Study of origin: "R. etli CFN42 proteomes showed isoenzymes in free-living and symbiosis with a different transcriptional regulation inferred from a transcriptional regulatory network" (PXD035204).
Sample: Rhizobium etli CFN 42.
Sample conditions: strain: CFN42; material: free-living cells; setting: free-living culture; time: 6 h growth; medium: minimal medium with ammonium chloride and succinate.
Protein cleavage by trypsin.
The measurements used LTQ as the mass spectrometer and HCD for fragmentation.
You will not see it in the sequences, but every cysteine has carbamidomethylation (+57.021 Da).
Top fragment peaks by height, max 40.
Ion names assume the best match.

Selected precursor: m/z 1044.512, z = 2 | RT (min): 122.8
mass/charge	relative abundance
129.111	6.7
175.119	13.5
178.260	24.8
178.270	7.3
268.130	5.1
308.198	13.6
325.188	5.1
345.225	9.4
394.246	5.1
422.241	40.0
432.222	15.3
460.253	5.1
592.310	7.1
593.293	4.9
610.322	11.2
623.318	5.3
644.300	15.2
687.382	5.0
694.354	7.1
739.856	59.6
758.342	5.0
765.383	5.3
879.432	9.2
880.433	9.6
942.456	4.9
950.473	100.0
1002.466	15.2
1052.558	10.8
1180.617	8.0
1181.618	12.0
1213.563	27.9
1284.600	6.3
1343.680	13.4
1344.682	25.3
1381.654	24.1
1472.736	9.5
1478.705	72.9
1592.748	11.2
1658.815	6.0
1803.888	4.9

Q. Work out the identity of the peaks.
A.
175.12: y1
268.13: b3-18
308.20: int(PPI)
325.19: int(PIN)
422.24: int(PPIN)
432.22: y3
592.31: b6-18
593.29: b6-17
610.32: b6
644.30: y5
739.86: y13(2+)
758.34: y6
950.47: y17(2+)
1002.47: y8
1213.56: y10
1284.60: y11
1381.65: y12
1478.71: y13
1592.75: y14

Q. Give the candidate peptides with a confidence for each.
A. STPPINPPAPNPFNPDQER (high)

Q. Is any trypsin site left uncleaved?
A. No.

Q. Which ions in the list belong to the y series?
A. y1, y3, y5, y6, y8, y10, y11, y12, y13, y14 and y17.

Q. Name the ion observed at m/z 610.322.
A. For m/z 610.322, the assignment is b6: the first 6 residues (STPPIN), charge 1+.